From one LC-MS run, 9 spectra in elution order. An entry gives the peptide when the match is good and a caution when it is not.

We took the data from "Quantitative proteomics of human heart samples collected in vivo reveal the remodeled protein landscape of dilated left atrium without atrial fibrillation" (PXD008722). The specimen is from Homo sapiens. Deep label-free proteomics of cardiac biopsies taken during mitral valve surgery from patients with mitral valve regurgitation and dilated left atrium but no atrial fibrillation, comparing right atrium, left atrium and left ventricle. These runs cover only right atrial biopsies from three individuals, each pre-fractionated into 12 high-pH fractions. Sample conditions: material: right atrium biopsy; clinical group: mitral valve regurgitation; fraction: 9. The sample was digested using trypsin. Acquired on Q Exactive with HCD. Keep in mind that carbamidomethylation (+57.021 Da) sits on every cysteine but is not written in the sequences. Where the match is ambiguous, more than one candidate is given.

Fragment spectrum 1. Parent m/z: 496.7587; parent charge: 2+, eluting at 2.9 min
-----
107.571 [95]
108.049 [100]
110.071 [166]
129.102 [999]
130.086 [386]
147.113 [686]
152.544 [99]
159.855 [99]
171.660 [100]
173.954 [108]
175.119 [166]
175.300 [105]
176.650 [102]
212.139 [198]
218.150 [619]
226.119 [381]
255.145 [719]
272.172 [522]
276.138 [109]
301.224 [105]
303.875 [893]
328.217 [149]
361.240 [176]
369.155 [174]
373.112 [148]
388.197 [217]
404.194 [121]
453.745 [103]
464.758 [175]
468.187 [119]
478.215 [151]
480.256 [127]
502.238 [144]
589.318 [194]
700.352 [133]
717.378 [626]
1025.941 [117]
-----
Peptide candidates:
* M[Oxidation]KQELEAK (prob. 0.75)
Assigned peaks:
  147.113 y1
  218.150 y2
  589.318 y5
  717.378 y6
  276.138 b2
  404.194 b3
  129.102 y1-H2O
  130.086 y1-NH3
  700.352 y6-NH3
  212.139 b2-CH4SO
  464.758 precursor-CH4SO++

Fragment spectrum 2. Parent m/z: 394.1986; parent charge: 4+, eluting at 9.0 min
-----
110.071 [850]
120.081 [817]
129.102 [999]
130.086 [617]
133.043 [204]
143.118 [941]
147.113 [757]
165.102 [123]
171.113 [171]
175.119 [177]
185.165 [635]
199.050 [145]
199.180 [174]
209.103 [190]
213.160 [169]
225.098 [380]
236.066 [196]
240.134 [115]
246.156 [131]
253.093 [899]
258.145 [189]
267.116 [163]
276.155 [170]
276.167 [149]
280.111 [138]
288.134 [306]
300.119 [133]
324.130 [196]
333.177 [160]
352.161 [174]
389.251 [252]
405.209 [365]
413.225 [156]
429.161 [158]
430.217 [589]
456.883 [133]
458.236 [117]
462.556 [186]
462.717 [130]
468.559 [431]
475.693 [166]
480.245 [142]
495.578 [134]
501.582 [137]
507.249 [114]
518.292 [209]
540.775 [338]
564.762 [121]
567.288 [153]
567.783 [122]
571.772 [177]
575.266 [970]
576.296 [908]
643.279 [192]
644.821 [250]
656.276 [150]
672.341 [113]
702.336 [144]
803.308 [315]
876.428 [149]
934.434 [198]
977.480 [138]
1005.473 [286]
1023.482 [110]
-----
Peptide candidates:
* AVDHATNRTQFGEK (prob. 0.99)
Assigned peaks:
  147.113 y1
  276.155 y2
  333.177 y3
  480.245 y4
  540.775 y9++
  576.296 y10++
  644.821 y11++
  430.217 y11+++
  702.336 y12++
  468.559 y12+++
  501.582 y13+++
  171.113 b2
  129.102 y1-H2O
  130.086 y1-NH3
  567.288 y10-H2O++
  567.783 y10-NH3++
  143.118 a2
  258.145 a3
  209.103 int(HA)
  225.098 int(DH-CO)
  253.093 int(DH)
  324.130 int(DHA)
  352.161 int(VDH)
  110.071 immonium H
  120.081 immonium F

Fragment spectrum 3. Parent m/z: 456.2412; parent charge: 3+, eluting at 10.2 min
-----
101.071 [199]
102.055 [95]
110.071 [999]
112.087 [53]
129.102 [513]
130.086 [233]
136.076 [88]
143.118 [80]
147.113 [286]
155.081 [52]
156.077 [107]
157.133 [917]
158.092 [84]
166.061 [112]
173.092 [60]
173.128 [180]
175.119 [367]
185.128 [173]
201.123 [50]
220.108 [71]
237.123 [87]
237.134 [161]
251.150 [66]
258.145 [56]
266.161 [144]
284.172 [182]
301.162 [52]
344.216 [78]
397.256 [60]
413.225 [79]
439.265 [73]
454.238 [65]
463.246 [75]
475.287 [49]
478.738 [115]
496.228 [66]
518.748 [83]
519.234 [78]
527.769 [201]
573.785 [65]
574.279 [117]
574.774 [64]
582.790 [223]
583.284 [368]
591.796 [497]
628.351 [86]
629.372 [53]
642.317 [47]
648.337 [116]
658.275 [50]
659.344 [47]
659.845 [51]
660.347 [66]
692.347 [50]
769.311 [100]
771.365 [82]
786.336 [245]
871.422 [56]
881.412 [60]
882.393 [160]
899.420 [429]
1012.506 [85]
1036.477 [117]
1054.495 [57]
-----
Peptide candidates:
* ALQEERNELHK (prob. 0.99)
Assigned peaks:
  147.113 y1
  284.172 y2
  397.256 y3
  463.246 y7++
  527.769 y8++
  591.796 y9++
  648.337 y10++
  185.128 b2
  129.102 y1-H2O
  130.086 y1-NH3
  266.161 y2-H2O
  454.238 y7-H2O++
  582.790 y9-H2O++
  583.284 y9-NH3++
  157.133 a2
  251.150 int(LH)
  101.071 immonium Q
  102.055 immonium E
  110.071 immonium H
  112.087 immonium R-NH3

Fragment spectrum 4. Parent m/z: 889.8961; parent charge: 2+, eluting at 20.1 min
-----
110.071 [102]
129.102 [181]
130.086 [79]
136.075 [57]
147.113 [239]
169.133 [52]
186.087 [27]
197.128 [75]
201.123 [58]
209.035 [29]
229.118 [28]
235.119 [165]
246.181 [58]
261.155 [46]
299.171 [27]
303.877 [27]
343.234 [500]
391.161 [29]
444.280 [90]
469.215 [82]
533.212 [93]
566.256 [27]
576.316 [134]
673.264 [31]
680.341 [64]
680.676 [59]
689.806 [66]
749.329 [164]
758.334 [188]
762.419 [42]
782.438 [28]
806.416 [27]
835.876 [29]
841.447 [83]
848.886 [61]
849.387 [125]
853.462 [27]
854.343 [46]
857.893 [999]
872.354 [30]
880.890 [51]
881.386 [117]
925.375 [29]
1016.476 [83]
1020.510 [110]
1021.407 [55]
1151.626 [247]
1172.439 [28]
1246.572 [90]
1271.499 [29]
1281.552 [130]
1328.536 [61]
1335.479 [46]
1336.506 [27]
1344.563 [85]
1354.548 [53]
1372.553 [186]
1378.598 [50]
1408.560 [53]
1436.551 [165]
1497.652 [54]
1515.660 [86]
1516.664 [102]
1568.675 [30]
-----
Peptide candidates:
* NRM[Oxidation]DGTYACSYTPVK (prob. 0.99)
Assigned peaks:
  147.113 y1
  246.181 y2
  343.234 y3
  444.280 y4
  1246.572 y11
  533.212 b4
  854.343 b7
  925.375 b8
  1172.439 b10
  1436.551 b12
  129.102 y1-H2O
  130.086 y1-NH3
  1344.563 y12-NH3
  469.215 b4-CH4SO
  673.264 b6-H2O
  1021.407 b9-CH4SO
  1271.499 b11-CH4SO
  1372.553 b12-CH4SO
  1568.675 b14-CH4SO
  1408.560 a12
  857.893 precursor-CH4SO++
  880.890 precursor-H2O++
  881.386 precursor-NH3++
  136.075 immonium Y

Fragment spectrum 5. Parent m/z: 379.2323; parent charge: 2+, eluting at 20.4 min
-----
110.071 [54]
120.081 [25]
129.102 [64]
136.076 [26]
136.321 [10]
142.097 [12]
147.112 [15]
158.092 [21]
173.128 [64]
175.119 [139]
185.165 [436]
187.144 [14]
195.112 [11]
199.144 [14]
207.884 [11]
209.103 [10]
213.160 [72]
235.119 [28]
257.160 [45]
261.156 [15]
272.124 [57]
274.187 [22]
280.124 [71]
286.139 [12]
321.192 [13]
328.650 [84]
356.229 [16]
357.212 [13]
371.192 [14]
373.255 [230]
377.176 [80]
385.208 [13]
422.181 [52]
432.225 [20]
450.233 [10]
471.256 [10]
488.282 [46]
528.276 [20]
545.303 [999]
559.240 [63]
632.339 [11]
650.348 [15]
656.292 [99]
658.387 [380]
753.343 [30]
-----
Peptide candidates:
* VLGDVVR (prob. 0.99)
Assigned peaks:
  175.119 y1
  274.187 y2
  373.255 y3
  488.282 y4
  545.303 y5
  658.387 y6
  213.160 b2
  385.208 b4
  158.092 y1-NH3
  257.160 y2-NH3
  356.229 y3-NH3
  471.256 y4-NH3
  528.276 y5-NH3
  185.165 a2
  357.212 a4
  199.144 int(VV)
  272.124 int(GDV)
  286.139 int(LGD)
  371.192 int(GDVV)
Likely interfering peptide: SIKGYTLPPHCSR, charge 4, m/z 379.70; its peaks: y3 422.181, y4 559.240, b6 650.348, y5 656.292, y6 753.343

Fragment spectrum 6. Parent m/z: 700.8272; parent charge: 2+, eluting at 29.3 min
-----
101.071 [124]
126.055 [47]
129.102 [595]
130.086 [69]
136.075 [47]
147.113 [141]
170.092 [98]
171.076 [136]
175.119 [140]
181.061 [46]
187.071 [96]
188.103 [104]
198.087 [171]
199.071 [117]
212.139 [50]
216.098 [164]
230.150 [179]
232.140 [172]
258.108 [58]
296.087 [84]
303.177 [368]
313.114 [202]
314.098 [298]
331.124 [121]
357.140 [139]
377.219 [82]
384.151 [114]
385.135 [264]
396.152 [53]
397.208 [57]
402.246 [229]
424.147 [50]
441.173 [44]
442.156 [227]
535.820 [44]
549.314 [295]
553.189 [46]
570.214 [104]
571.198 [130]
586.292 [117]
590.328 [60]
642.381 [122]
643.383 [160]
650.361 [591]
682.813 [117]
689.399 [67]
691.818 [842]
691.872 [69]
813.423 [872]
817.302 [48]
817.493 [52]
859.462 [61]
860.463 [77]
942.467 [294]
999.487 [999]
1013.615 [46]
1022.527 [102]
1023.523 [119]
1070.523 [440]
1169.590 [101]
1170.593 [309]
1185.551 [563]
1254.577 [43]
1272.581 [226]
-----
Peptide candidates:
* QSDAGEYTFVAGR (prob. 0.99)
Assigned peaks:
  175.119 y1
  232.140 y2
  303.177 y3
  402.246 y4
  549.314 y5
  650.361 y6
  813.423 y7
  942.467 y8
  999.487 y9
  1070.523 y10
  1185.551 y11
  1272.581 y12
  216.098 b2
  331.124 b3
  1254.577 y12-H2O
  198.087 b2-H2O
  199.071 b2-NH3
  313.114 b3-H2O
  314.098 b3-NH3
  384.151 b4-H2O
  385.135 b4-NH3
  441.173 b5-H2O
  442.156 b5-NH3
  570.214 b6-H2O
  571.198 b6-NH3
  101.071 a1
  188.103 a2
  691.818 precursor-H2O++
  187.071 int(DA)
  258.108 int(AGE)
  136.075 immonium Y

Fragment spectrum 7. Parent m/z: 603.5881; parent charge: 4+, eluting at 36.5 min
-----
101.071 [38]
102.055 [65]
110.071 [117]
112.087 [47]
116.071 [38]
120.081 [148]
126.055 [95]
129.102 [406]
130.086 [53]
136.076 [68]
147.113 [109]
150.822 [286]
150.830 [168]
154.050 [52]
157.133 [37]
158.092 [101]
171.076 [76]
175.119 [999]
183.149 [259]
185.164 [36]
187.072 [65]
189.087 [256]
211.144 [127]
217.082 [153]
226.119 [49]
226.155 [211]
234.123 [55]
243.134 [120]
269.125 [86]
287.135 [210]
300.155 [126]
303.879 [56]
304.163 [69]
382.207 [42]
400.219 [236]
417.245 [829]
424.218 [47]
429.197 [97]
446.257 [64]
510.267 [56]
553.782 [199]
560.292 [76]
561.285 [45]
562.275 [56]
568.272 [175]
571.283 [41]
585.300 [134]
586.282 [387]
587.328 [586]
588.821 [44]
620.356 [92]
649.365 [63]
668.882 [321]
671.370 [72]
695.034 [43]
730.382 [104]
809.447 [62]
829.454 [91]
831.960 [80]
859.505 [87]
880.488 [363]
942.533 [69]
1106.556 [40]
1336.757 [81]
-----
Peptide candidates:
* SEPLPKPPASAPPSILVKPENSR (prob. 0.90)
Assigned peaks:
  175.119 y1
  730.382 y6
  829.454 y7
  942.533 y8
  620.356 y11++
  1336.757 y12
  668.882 y12++
  446.257 y12+++
  831.960 y16++
  880.488 y17++
  587.328 y17+++
  217.082 b2
  158.092 y1-NH3
  189.087 a2
  424.218 int(PPASA)
  102.055 immonium E
  112.087 immonium R-NH3

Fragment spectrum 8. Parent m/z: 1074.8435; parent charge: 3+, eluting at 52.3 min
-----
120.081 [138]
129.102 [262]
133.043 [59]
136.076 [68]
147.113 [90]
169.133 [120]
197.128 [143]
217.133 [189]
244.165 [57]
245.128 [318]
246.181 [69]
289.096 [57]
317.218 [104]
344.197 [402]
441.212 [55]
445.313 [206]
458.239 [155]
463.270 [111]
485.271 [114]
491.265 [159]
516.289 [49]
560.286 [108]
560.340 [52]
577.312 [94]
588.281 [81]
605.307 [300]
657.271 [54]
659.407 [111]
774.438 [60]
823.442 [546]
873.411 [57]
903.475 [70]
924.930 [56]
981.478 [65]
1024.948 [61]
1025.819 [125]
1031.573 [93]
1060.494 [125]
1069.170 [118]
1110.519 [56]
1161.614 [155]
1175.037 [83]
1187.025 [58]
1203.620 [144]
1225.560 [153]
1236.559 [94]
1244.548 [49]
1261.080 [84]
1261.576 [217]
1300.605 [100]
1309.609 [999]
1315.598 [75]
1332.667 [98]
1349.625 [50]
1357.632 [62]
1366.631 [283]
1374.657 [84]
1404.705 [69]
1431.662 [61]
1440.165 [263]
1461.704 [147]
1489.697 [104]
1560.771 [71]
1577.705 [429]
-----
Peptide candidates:
* FPVFNPATEEELCQVEEGDKEDVDKAVK (prob. 0.99)
Assigned peaks:
  147.113 y1
  246.181 y2
  317.218 y3
  445.313 y4
  560.340 y5
  659.407 y6
  774.438 y7
  903.475 y8
  1031.573 y9
  516.289 y9++
  1203.620 y11
  1332.667 y12
  1461.704 y13
  1560.771 y14
  924.930 y16++
  981.478 y17++
  1110.519 y19++
  1175.037 y20++
  1225.560 y21++
  1261.080 y22++
  1309.609 y23++
  1366.631 y24++
  1440.165 y25++
  1489.697 y26++
  1025.819 y27+++
  245.128 b2
  344.197 b3
  491.265 b4
  605.307 b5
  1261.576 b11
  1374.657 b12
  129.102 y1-H2O
  1300.605 y23-H2O++
  1431.662 y25-NH3++
  588.281 b5-NH3
  1244.548 b11-NH3
  1357.632 b12-NH3
  217.133 a2
  463.270 a4
  577.312 a5
  1069.170 precursor-NH3+++
  169.133 int(PV-CO)
  197.128 int(PV)
  289.096 int(CQ)
  458.239 int(PVFN)
  657.271 int(PATEEE)
  120.081 immonium F
  133.043 immonium C(cam)

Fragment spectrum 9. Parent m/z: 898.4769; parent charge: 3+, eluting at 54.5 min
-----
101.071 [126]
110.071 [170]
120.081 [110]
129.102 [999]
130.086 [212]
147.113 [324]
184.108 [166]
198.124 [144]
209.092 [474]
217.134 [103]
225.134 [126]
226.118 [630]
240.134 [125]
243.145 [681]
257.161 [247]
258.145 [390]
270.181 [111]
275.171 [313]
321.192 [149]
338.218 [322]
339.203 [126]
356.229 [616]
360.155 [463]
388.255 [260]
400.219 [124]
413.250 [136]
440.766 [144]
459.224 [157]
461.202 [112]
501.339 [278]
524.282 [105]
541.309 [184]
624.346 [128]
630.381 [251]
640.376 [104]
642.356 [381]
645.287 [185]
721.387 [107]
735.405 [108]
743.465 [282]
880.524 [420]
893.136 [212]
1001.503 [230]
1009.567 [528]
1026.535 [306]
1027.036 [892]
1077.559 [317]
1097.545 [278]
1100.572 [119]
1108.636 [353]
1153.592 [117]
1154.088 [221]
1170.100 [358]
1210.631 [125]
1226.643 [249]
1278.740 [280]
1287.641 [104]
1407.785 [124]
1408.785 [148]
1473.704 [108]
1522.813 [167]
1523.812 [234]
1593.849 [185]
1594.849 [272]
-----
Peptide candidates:
* NKLGQTPFDVADEGLVEHLELLQK (prob. 0.99)
Assigned peaks:
  147.113 y1
  275.171 y2
  388.255 y3
  501.339 y4
  630.381 y5
  743.465 y6
  880.524 y7
  440.766 y7++
  1009.567 y8
  1108.636 y9
  1278.740 y11
  1407.785 y12
  1522.813 y13
  1593.849 y14
  1026.535 y18++
  243.145 b2
  356.229 b3
  413.250 b4
  541.309 b5
  642.356 b6
  1001.503 b9
  1100.572 b10
  1153.592 b21++
  129.102 y1-H2O
  130.086 y1-NH3
  257.161 y2-H2O
  258.145 y2-NH3
  225.134 b2-H2O
  226.118 b2-NH3
  338.218 b3-H2O
  339.203 b3-NH3
  198.124 b4-H2O++
  524.282 b5-NH3
  624.346 b6-H2O
  270.181 int(GLV)
  360.155 int(PFD)
  400.219 int(LGQT)
  459.224 int(PFDV)
  461.202 int(TPFD)
  645.287 int(PFDVAD)
  101.071 immonium Q
  110.071 immonium H
  120.081 immonium F
  1154.088 b21++ 13C
  1408.785 y12 13C
  1523.812 y13 13C
  1594.849 y14 13C